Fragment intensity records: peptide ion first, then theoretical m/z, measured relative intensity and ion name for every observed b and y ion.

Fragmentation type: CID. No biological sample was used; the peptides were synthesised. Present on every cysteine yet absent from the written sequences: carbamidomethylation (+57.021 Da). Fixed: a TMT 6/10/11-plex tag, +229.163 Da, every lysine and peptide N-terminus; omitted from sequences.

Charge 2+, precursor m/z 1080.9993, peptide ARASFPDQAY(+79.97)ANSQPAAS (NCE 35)
<peaks>
- 345.177 | 8 = y4
- 457.308 | 4 = b2
- 473.235 | 2 = y5
- 528.346 | 3 = b3
- 560.267 | 1 = y6
- 587.314 | 4 = b9++
- 615.378 | 7 = b4
- 674.310 | 1 = y7
- 708.829 | 7 = b10++
- 744.348 | 8 = b11++
- 745.348 | 5 = y8
- 762.446 | 37 = b5
- 801.369 | 26 = b12++
- 844.885 | 11 = b13++
- 859.499 | 6 = b6
- 908.914 | 100 = b14++
- 930.899 | 2 = y17++
- 957.441 | 13 = b15++
- 974.526 | 69 = b7
- 988.377 | 5 = y9
- 992.959 | 73 = b16++
- 1028.478 | 86 = b17++
- 1102.584 | 8 = b8
- 1173.621 | 13 = b9
- 1187.473 | 3 = y11
- 1399.553 | 11 = y13
- 1416.651 | 10 = b10
- 1487.688 | 12 = b11
- 1546.621 | 2 = y14
- 1601.731 | 6 = b12
- 1688.763 | 2 = b13
- 1704.690 | 1 = y16
- 1816.822 | 16 = b14
</peaks>

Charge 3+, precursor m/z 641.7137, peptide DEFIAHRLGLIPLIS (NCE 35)
<peaks>
- 219.134 | 2 = y2
- 429.271 | 12 = y4
- 542.355 | 1 = y5
- 549.798 | 1 = b7++
- 559.856 | 8 = y10++
- 691.393 | 8 = b10++
- 734.392 | 2 = b4
- 747.935 | 100 = b11++
- 853.004 | 94 = b13++
- 909.546 | 4 = b14++
</peaks>

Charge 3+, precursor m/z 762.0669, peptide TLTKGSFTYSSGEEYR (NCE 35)
<peaks>
- 331.218 | 5 = b1
- 338.182 | 51 = y2
- 444.302 | 4 = b2
- 451.807 | 12 = b4++
- 467.225 | 14 = y3
- 480.318 | 7 = b5++
- 523.834 | 23 = b6++
- 545.350 | 7 = b3
- 546.236 | 1 = y9++
- 596.267 | 3 = y4
- 597.368 | 26 = b7++
- 647.892 | 35 = b8++
- 653.289 | 8 = y5
- 691.797 | 3 = y12++
- 729.424 | 54 = b9++
- 740.321 | 34 = y6
- 772.940 | 19 = b10++
- 816.456 | 14 = b11++
- 827.353 | 16 = y7
- 844.967 | 12 = b12++
- 870.426 | 12 = y13++
- 902.608 | 3 = b4
- 909.488 | 53 = b13++
- 920.949 | 26 = y14++
- 959.629 | 12 = b5
- 974.009 | 100 = b14++
- 977.491 | 27 = y15++
- 990.416 | 15 = y8
- 1046.661 | 8 = b6
- 1055.541 | 28 = b15++
- 1091.464 | 15 = y9
- 1193.729 | 3 = b7
- 1238.532 | 8 = y10
- 1294.777 | 1 = b8
- 1325.564 | 4 = y11
- 1382.586 | 7 = y12
</peaks>

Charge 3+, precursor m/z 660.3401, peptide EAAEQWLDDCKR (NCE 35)
<peaks>
- 266.692 | 1 = y2++
- 346.707 | 100 = y3++
- 359.213 | 15 = b1
- 404.221 | 97 = y4++
- 430.250 | 13 = b2
- 461.734 | 6 = y5++
- 501.287 | 18 = b3
- 518.276 | 11 = y6++
- 532.377 | 2 = y2
- 611.316 | 11 = y7++
- 630.330 | 57 = b4
- 675.345 | 17 = y8++
- 692.407 | 11 = y3
- 739.867 | 5 = y9++
- 758.388 | 47 = b5
- 775.385 | 15 = y10++
- 807.434 | 10 = y4
- 810.904 | 48 = y11++
- 902.951 | 38 = b11++
- 922.461 | 9 = y5
- 944.468 | 20 = b6
- 1035.545 | 5 = y6
- 1057.552 | 8 = b7
- 1172.578 | 51 = b8
- 1221.625 | 3 = y7
- 1287.605 | 36 = b9
- 1349.683 | 1 = y8
- 1447.636 | 1 = b10
</peaks>

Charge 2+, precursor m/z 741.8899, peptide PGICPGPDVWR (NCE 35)
<peaks>
- 327.223 | 4 = b1
- 361.198 | 6 = y2
- 384.244 | 20 = b2
- 460.267 | 79 = y3
- 497.328 | 34 = b3
- 575.294 | 1 = y4
- 578.782 | 6 = y10++
- 657.359 | 56 = b4
- 672.346 | 6 = y5
- 729.368 | 6 = y6
- 754.412 | 1 = b5
- 811.433 | 13 = b6
- 826.421 | 60 = y7
- 908.486 | 1 = b7
- 986.451 | 34 = y8
- 1023.513 | 100 = b8
- 1099.535 | 8 = y9
- 1122.582 | 24 = b9
- 1156.557 | 28 = y10
- 1308.661 | 17 = b10
</peaks>

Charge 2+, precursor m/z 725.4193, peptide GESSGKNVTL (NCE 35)
<peaks>
- 287.192 | 5 = b1
- 416.234 | 25 = b2
- 503.266 | 17 = b3
- 559.814 | 54 = b7++
- 590.298 | 4 = b4
- 609.348 | 80 = b8++
- 647.320 | 13 = b5
- 659.872 | 100 = b9++
- 803.519 | 3 = y5
- 860.540 | 5 = y6
- 947.572 | 7 = y7
- 1004.578 | 2 = b6
- 1034.604 | 28 = y8
- 1118.621 | 2 = b7
- 1163.647 | 7 = y9
</peaks>

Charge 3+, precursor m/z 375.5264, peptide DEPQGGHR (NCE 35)
<peaks>
- 156.593 | 2 = y2++
- 175.119 | 5 = y1
- 185.103 | 3 = y3++
- 213.614 | 12 = y4++
- 277.643 | 4 = y5++
- 312.178 | 4 = y2
- 326.170 | 34 = y6++
- 345.197 | 12 = b1
- 390.691 | 2 = y7++
- 426.221 | 100 = y4
- 474.240 | 77 = b2
- 475.730 | 23 = b7++
- 554.279 | 8 = y5
- 571.292 | 10 = b3
- 699.351 | 4 = b4
</peaks>

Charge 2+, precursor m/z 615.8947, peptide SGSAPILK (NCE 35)
<peaks>
- 317.202 | 9 = b1
- 374.224 | 7 = b2
- 376.276 | 52 = y1
- 429.287 | 1 = y6++
- 457.797 | 1 = y7++
- 461.256 | 33 = b3
- 489.360 | 34 = y2
- 532.293 | 63 = b4
- 629.346 | 4 = b5
- 699.497 | 100 = y4
- 742.430 | 28 = b6
- 770.534 | 18 = y5
- 855.514 | 31 = b7
- 857.566 | 11 = y6
- 914.587 | 24 = y7
</peaks>

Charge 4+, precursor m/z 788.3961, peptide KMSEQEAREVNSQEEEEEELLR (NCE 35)
<peaks>
- 288.203 | 6 = y2
- 294.218 | 4 = b1++
- 359.738 | 4 = b2++
- 401.287 | 20 = y3
- 403.254 | 7 = b3++
- 459.232 | 1 = y7++
- 467.775 | 20 = b4++
- 473.599 | 6 = b8+++
- 516.613 | 7 = b9+++
- 523.754 | 4 = y8++
- 530.330 | 29 = y4
- 531.805 | 28 = b5++
- 549.636 | 9 = b10+++
- 587.428 | 14 = b1
- 588.275 | 20 = y9++
- 596.326 | 46 = b6++
- 616.661 | 29 = b12+++
- 630.301 | 6 = y15+++
- 631.844 | 16 = b7++
- 652.304 | 7 = y10++
- 653.980 | 19 = y16+++
- 659.372 | 78 = y5
- 695.820 | 13 = y11++
- 696.994 | 25 = y17+++
- 702.361 | 100 = b14+++
- 709.895 | 10 = b8++
- 718.469 | 14 = b2
- 739.680 | 41 = y18+++
- 745.376 | 94 = b15+++
- 752.842 | 20 = y12++
- 802.376 | 4 = y13++
- 805.501 | 3 = b3
- 811.705 | 3 = y20+++
- 823.950 | 20 = b10++
- 831.404 | 46 = b17+++
- 855.385 | 3 = y21+++
- 866.897 | 6 = y14++
- 874.418 | 38 = b18+++
- 880.972 | 30 = b11++
- 917.457 | 91 = y7
- 924.488 | 13 = b12++
- 934.543 | 10 = b4
- 944.948 | 9 = y15++
- 955.127 | 12 = b20+++
- 980.466 | 62 = y16++
- 988.517 | 26 = b13++
- 992.822 | 36 = b21+++
- 1044.988 | 13 = y17++
- 1046.500 | 32 = y8
- 1053.038 | 23 = b14++
- 1062.602 | 3 = b5
- 1109.017 | 9 = y18++
- 1117.560 | 17 = b15++
- 1173.538 | 10 = y19++
- 1175.543 | 22 = y9
- 1182.081 | 7 = b16++
- 1191.644 | 3 = b6
- 1217.054 | 6 = y20++
- 1246.602 | 6 = b17++
- 1262.682 | 3 = b7
- 1282.574 | 3 = y21++
- 1303.601 | 4 = y10
- 1375.645 | 7 = b19++
- 1390.633 | 3 = y11
- 1418.783 | 13 = b8
- 1432.187 | 1 = b20++
- 1504.676 | 1 = y12
</peaks>

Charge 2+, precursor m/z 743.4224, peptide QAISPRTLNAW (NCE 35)
<peaks>
- 276.134 | 5 = y2
- 358.229 | 67 = b1
- 390.177 | 2 = y3
- 429.266 | 69 = b2
- 441.772 | 16 = b6++
- 492.295 | 7 = b7++
- 503.261 | 2 = y4
- 529.293 | 2 = y9++
- 542.350 | 71 = b3
- 548.837 | 10 = b8++
- 604.309 | 2 = y5
- 605.859 | 47 = b9++
- 629.382 | 76 = b4
- 641.377 | 48 = b10++
- 726.435 | 11 = b5
- 760.410 | 4 = y6
- 857.463 | 47 = y7
- 882.536 | 5 = b6
- 944.495 | 89 = y8
- 983.584 | 2 = b7
- 1057.579 | 59 = y9
- 1096.668 | 5 = b8
- 1128.616 | 100 = y10
- 1210.711 | 5 = b9
- 1281.748 | 4 = b10
</peaks>

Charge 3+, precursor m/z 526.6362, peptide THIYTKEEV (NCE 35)
<peaks>
- 234.642 | 3 = b2++
- 291.184 | 22 = b3++
- 367.218 | 6 = y4++
- 372.716 | 25 = b4++
- 376.171 | 6 = y3
- 423.240 | 11 = b5++
- 468.277 | 100 = b2
- 499.274 | 14 = y6++
- 555.816 | 6 = y7++
- 581.361 | 42 = b3
- 601.869 | 25 = b6++
- 666.390 | 25 = b7++
- 730.911 | 8 = b8++
- 733.429 | 17 = y4
- 744.424 | 3 = b4
- 834.477 | 31 = y5
- 997.540 | 14 = y6
</peaks>